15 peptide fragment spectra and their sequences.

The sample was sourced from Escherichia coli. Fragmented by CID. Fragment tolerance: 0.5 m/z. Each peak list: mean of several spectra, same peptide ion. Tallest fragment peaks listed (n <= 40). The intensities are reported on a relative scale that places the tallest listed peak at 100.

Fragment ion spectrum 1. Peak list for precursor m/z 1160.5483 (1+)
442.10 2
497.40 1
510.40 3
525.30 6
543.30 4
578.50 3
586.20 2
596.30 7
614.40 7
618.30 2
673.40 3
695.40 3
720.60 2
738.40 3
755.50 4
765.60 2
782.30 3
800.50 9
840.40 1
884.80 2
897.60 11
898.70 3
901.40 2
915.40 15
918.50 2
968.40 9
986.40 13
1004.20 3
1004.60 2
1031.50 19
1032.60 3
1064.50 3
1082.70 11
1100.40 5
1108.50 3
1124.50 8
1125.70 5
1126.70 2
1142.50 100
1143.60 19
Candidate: EIYHAWDAR, 99%
PTMs: none
Calculated mass: 1159.5411 Da
Explained intensity: 64%
Cleavages seen: 5 of 8
Interpreted peaks:
* 525.30 = b4-H2O
* 596.30 = b5-H2O
* 800.50 = b6
* 897.60 = b7-H2O
* 898.70 = b7-H2O 13C
* 915.40 = b7
* 918.50 = y7
* 968.40 = b8-H2O
* 986.40 = b8
* 1031.50 = y8
* 1032.60 = y8 13C
* 1142.50 = precursor-H2O

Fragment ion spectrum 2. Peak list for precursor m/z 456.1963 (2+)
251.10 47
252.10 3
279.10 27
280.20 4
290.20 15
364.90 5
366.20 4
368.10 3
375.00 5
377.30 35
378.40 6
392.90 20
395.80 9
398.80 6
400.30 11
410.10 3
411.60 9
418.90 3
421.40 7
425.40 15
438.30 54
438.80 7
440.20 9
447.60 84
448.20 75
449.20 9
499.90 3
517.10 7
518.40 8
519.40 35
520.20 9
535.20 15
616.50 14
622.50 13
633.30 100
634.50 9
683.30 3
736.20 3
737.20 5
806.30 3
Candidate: DYNAASDR, 99%
PTMs: none
Calculated mass: 910.3781 Da
Explained intensity: 66%
Cleavages seen: 7 of 7
Interpreted peaks:
* 251.10 = a2
* 279.10 = b2
* 290.20 = y2
* 375.00 = b3-H2O
* 377.30 = y3
* 378.40 = y3 13C
* 398.80 = y7++
* 447.60 = precursor-H2O++
* 448.20 = y4
* 449.20 = y4 13C
* 519.40 = y5
* 535.20 = b5
* 633.30 = y6
* 737.20 = b7

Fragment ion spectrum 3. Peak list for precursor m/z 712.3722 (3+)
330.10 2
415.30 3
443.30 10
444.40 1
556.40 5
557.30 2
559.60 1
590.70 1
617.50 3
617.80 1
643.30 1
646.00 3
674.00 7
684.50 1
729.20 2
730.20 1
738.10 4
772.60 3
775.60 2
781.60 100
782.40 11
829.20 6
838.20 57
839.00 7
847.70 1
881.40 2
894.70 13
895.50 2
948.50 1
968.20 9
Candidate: EAFLLSQLDGLTYSEIAHK, 99%
PTMs: none
Calculated mass: 2134.0946 Da
Explained intensity: 81%
Cleavages seen: 7 of 18
Interpreted peaks:
* 443.30 = b4-H2O
* 444.40 = b4-H2O 13C
* 556.40 = b5-H2O
* 557.30 = b5-H2O 13C
* 617.50 = y11++
* 646.00 = y17+++
* 674.00 = y12++
* 738.10 = y13++
* 781.60 = y14++
* 838.20 = y15++
* 894.70 = y16++
* 968.20 = y17++

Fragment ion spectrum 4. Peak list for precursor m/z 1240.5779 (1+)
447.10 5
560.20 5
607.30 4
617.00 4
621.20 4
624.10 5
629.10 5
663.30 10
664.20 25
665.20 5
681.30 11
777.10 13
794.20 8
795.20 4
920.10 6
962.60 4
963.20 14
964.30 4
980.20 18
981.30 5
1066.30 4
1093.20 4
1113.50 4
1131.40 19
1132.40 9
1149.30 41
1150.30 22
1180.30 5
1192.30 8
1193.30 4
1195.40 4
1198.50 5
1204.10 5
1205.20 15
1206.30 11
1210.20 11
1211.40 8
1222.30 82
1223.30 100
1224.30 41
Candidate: FLWIGC[Carbamidomethyl]SDSR, 99%
PTMs: carbamidomethylation on C6
Calculated mass: 1239.5706 Da
Explained intensity: 51%
Cleavages seen: 2 of 9
Interpreted peaks:
* 663.30 = y6-H2O
* 664.20 = y6-NH3
* 665.20 = y6-NH3 13C
* 681.30 = y6
* 777.10 = b6 or y7-NH3
* 963.20 = y8-NH3
* 964.30 = y8-NH3 13C
* 980.20 = y8
* 981.30 = y8 13C
* 1222.30 = precursor-H2O
* 1223.30 = precursor-NH3

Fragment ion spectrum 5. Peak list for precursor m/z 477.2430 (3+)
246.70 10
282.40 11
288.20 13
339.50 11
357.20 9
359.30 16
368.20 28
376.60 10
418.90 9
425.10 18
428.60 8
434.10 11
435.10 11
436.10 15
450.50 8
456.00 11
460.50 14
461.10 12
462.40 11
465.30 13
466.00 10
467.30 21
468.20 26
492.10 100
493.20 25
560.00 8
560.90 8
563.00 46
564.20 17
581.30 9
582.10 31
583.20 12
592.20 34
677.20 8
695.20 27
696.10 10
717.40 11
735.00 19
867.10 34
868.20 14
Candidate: FVTAYLGDAGM[Oxidation]LR, 99%
PTMs: oxidation on M11
Calculated mass: 1428.7071 Da
Explained intensity: 64%
Cleavages seen: 9 of 12
Interpreted peaks:
* 288.20 = y2
* 368.20 = y7++
* 376.60 = b7++
* 418.90 = b4
* 425.10 = y8++ or b8-H2O++
* 434.10 = b8++
* 435.10 = y3
* 492.10 = y4
* 493.20 = y4 13C
* 563.00 = y5
* 582.10 = b5
* 583.20 = b5 13C
* 592.20 = y11++
* 677.20 = b6-H2O
* 695.20 = b6
* 696.10 = b6 13C
* 735.00 = y7
* 867.10 = b8
* 868.20 = b8 13C

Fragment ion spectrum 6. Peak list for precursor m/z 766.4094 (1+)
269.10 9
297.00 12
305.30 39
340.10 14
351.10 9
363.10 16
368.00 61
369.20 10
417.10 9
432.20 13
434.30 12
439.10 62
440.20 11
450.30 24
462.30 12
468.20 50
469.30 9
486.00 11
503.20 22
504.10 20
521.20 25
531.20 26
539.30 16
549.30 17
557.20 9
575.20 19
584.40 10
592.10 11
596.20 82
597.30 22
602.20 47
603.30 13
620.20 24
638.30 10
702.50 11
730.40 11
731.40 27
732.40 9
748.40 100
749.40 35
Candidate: AVGAYSAK, 99%
PTMs: none
Calculated mass: 765.4021 Da
Explained intensity: 55%
Cleavages seen: 6 of 7
Interpreted peaks:
* 305.30 = y3
* 434.30 = a5
* 450.30 = y4-H2O
* 462.30 = b5
* 468.20 = y4
* 469.30 = y4 13C
* 521.20 = a6 or y5-H2O
* 531.20 = b6-H2O
* 539.30 = y5
* 549.30 = b6
* 596.20 = y6
* 597.30 = y6 13C
* 602.20 = b7-H2O
* 603.30 = b7-H2O 13C
* 620.20 = b7
* 748.40 = precursor-H2O

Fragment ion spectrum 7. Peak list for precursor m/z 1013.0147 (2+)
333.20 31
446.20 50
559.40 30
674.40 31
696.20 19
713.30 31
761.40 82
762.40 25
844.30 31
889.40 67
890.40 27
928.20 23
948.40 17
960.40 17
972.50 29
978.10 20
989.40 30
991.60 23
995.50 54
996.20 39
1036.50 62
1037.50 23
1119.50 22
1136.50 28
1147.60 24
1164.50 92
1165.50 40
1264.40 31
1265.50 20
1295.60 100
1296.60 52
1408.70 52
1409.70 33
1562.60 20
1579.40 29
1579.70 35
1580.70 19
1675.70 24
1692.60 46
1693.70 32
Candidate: AVANNFLMQFQSDILGTR, 99%
PTMs: none
Calculated mass: 2024.0149 Da
Explained intensity: 76%
Cleavages seen: 11 of 17
Interpreted peaks:
* 333.20 = y3
* 446.20 = y4
* 559.40 = y5
* 674.40 = y6
* 713.30 = b7-NH3
* 761.40 = y7
* 762.40 = y7 13C
* 844.30 = b8-NH3
* 889.40 = y8
* 890.40 = y8 13C
* 928.20 = y16++
* 972.50 = b9-NH3
* 989.40 = b9
* 1036.50 = y9
* 1037.50 = y9 13C
* 1119.50 = b10-NH3
* 1136.50 = b10
* 1147.60 = y10-NH3
* 1164.50 = y10
* 1165.50 = y10 13C
* 1295.60 = y11
* 1296.60 = y11 13C
* 1408.70 = y12
* 1409.70 = y12 13C
* 1562.60 = b14-NH3
* 1579.70 = b14
* 1580.70 = b14 13C
* 1675.70 = b15-NH3

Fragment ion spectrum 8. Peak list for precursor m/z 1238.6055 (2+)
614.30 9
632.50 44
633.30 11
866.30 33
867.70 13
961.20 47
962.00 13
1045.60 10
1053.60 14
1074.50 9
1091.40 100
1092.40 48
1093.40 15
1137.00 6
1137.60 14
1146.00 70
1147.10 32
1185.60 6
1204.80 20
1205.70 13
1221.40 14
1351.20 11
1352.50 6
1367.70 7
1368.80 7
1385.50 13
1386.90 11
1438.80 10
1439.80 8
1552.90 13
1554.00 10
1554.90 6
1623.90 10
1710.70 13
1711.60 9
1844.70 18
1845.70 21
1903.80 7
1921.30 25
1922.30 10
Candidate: ADAINAPLSANSFLPQPHPGNC[Carbamidomethyl]GK, 99%
PTMs: carbamidomethylation on C22
Calculated mass: 2475.1965 Da
Explained intensity: 73%
Cleavages seen: 11 of 23
Interpreted peaks:
* 614.30 = y6-H2O
* 632.50 = y6
* 866.30 = y8
* 961.20 = y18++
* 1053.60 = y20++
* 1074.50 = y10-NH3
* 1091.40 = y10
* 1092.40 = y10 13C
* 1146.00 = y22++
* 1204.80 = y11
* 1205.70 = y11 13C
* 1367.70 = b14-H2O
* 1368.80 = b14-H2O 13C
* 1385.50 = b14
* 1438.80 = y13
* 1439.80 = y13 13C
* 1552.90 = y14
* 1554.00 = y14 13C
* 1623.90 = y15
* 1710.70 = y16
* 1711.60 = y16 13C
* 1844.70 = b18
* 1845.70 = b18 13C
* 1903.80 = y18-NH3

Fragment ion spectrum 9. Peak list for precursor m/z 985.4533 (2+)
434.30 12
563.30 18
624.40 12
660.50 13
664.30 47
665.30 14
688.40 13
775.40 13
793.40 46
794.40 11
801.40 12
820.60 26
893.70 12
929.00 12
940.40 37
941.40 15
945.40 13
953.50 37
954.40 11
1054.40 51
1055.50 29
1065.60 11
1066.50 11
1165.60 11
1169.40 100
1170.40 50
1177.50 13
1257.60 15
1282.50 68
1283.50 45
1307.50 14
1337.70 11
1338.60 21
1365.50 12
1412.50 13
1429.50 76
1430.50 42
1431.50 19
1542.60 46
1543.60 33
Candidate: AGADIIM[Oxidation]LDNFETEQMR, 99%
PTMs: oxidation on M7
Calculated mass: 1968.8921 Da
Explained intensity: 77%
Cleavages seen: 10 of 16
Interpreted peaks:
* 434.30 = y3
* 563.30 = y4
* 660.50 = a7
* 664.30 = y5
* 665.30 = y5 13C
* 688.40 = b7
* 775.40 = y6-H2O
* 793.40 = y6
* 794.40 = y6 13C
* 801.40 = b8
* 940.40 = y7
* 941.40 = y7 13C
* 1054.40 = y8
* 1055.50 = y8 13C
* 1169.40 = y9
* 1170.40 = y9 13C
* 1177.50 = b11
* 1282.50 = y10
* 1283.50 = y10 13C
* 1412.50 = y11-NH3
* 1429.50 = y11
* 1430.50 = y11 13C
* 1542.60 = y12
* 1543.60 = y12 13C

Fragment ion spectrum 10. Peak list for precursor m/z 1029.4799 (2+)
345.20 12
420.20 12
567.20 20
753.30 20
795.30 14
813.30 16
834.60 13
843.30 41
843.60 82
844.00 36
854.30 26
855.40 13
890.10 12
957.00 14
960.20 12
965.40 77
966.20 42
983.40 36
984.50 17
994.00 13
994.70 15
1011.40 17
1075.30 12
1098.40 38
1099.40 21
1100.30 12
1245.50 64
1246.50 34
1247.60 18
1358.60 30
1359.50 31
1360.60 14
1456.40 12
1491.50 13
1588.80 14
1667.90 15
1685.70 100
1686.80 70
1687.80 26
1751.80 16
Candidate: AGPFPTELFDETGEFLC[Carbamidomethyl]K, 99%
PTMs: carbamidomethylation on C17
Calculated mass: 2056.9452 Da
Explained intensity: 73%
Cleavages seen: 12 of 17
Interpreted peaks:
* 345.20 = a4
* 420.20 = y3
* 567.20 = y4
* 753.30 = y6
* 795.30 = b8-H2O
* 813.30 = b8
* 843.60 = y14++
* 854.30 = y7
* 855.40 = y7 13C
* 965.40 = y16++ or y8-H2O
* 983.40 = y8
* 984.50 = y8 13C
* 994.00 = y17++
* 1075.30 = b10
* 1098.40 = y9
* 1099.40 = y9 13C
* 1245.50 = y10
* 1246.50 = y10 13C
* 1358.60 = y11
* 1359.50 = y11 13C
* 1491.50 = b14
* 1588.80 = y13
* 1685.70 = y14
* 1686.80 = y14 13C
* 1751.80 = b16

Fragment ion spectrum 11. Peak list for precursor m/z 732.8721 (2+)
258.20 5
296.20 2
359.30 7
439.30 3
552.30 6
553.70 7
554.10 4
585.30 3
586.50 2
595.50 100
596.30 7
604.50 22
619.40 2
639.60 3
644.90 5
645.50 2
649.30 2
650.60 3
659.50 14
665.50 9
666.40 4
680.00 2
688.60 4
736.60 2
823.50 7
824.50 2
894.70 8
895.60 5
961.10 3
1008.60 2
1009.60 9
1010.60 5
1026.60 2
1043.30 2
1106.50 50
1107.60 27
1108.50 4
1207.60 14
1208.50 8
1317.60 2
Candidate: AWTPDASAILYEK, 99%
PTMs: none
Calculated mass: 1463.7296 Da
Explained intensity: 78%
Cleavages seen: 9 of 12
Interpreted peaks:
* 359.30 = b3
* 439.30 = y3
* 552.30 = y4
* 554.10 = y10++
* 595.50 = y11-H2O++
* 604.50 = y11++
* 665.50 = y5
* 666.40 = y5 13C
* 736.60 = y6
* 823.50 = y7
* 824.50 = y7 13C
* 894.70 = y8
* 1008.60 = b10-H2O
* 1009.60 = y9
* 1010.60 = y9 13C
* 1026.60 = b10
* 1106.50 = y10
* 1107.60 = y10 13C
* 1207.60 = y11
* 1208.50 = y11 13C

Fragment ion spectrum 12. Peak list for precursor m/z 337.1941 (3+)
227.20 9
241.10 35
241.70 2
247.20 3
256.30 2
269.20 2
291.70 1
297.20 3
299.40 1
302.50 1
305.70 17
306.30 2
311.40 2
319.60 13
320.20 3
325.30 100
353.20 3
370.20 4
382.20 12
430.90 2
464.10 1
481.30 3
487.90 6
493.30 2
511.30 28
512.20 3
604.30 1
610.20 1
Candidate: EKLQELHI, 99%
PTMs: none
Calculated mass: 1008.5604 Da
Explained intensity: 43%
Cleavages seen: 3 of 7
Interpreted peaks:
* 241.10 = b2-NH3 or b4-H2O++
* 247.20 = y4-H2O++
* 256.30 = y4++
* 305.70 = b5-H2O++
* 320.20 = y5++
* 353.20 = b3-H2O
* 382.20 = y3
* 430.90 = b7-H2O++
* 481.30 = b4-H2O
* 511.30 = y4
* 512.20 = y4 13C

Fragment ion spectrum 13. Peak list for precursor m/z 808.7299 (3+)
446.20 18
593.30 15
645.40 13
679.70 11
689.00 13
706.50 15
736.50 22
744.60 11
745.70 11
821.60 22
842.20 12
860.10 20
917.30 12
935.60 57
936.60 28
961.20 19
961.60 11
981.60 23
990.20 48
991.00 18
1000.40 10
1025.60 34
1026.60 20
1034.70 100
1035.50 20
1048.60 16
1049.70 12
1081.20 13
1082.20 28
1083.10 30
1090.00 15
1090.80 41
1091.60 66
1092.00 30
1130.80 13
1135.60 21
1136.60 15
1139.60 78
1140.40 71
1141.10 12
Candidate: DQIFTHPSM[Oxidation]SESLNDLFSLVK, 99%
PTMs: oxidation on M9
Calculated mass: 2423.1679 Da
Explained intensity: 60%
Cleavages seen: 13 of 20
Interpreted peaks:
* 446.20 = y4
* 593.30 = y5
* 645.40 = b11++
* 689.00 = b12++
* 706.50 = y6
* 736.50 = b13-H2O++
* 745.70 = b13++
* 821.60 = y7
* 842.20 = y15++
* 860.10 = b15++
* 935.60 = y8
* 936.60 = y8 13C
* 961.20 = y17++
* 990.20 = b17++
* 1034.70 = y18++
* 1048.60 = y9
* 1049.70 = y9 13C
* 1081.20 = b19-H2O++
* 1090.00 = b19++
* 1090.80 = y19++
* 1135.60 = y10
* 1136.60 = y10 13C
* 1139.60 = b20++

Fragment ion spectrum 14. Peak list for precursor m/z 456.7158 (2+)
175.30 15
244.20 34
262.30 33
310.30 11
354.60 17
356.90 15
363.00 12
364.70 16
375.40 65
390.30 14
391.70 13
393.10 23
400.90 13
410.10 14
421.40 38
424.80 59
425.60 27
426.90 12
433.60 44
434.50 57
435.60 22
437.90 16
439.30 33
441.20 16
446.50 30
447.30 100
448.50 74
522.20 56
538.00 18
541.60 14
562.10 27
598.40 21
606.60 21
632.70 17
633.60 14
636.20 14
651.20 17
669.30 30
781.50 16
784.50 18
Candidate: AGDFM[Oxidation]LSR, 99%
PTMs: oxidation on M5
Calculated mass: 911.4171 Da
Explained intensity: 37%
Cleavages seen: 7 of 7
Interpreted peaks:
* 175.30 = y1
* 244.20 = b3
* 262.30 = y2
* 375.40 = y3
* 421.40 = y7++
* 447.30 = precursor-H2O++
* 522.20 = y4
* 651.20 = b6
* 669.30 = y5
* 784.50 = y6

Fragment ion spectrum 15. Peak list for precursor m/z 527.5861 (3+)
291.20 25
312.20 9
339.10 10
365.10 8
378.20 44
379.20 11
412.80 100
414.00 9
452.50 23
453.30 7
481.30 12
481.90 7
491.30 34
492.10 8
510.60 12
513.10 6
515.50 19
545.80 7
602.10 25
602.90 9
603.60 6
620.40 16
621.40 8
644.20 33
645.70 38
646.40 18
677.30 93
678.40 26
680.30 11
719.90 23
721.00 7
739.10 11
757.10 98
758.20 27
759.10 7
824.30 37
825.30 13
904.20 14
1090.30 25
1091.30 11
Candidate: AAAEADDIFGELSSGK, 99%
PTMs: none
Calculated mass: 1579.7366 Da
Explained intensity: 84%
Cleavages seen: 8 of 15
Interpreted peaks:
* 291.20 = y3
* 339.10 = y7++
* 378.20 = y4
* 412.80 = y8++
* 452.50 = b9++
* 481.30 = b10++
* 491.30 = y5
* 492.10 = y5 13C
* 545.80 = b11++
* 602.10 = b12++ or y6-H2O
* 620.40 = y6
* 621.40 = y6 13C
* 644.20 = b7
* 645.70 = b13++
* 677.30 = y7
* 678.40 = y7 13C
* 680.30 = b14-H2O++
* 719.90 = y14++
* 757.10 = b8
* 758.20 = b8 13C
* 824.30 = y8
* 825.30 = y8 13C
* 904.20 = b9
* 1090.30 = b11
* 1091.30 = b11 13C